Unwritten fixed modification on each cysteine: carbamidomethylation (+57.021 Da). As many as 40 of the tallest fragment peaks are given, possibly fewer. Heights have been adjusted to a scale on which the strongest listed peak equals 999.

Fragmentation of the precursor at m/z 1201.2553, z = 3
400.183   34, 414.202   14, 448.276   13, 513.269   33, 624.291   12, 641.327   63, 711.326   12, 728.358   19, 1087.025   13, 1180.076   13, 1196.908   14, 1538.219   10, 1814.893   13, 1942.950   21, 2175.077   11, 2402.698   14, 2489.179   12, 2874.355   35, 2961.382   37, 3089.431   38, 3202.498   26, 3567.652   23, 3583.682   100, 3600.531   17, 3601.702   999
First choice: unassigned
Observed mass: 3600.744 Da

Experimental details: The protease used was trypsin. Spectra from Q Exactive.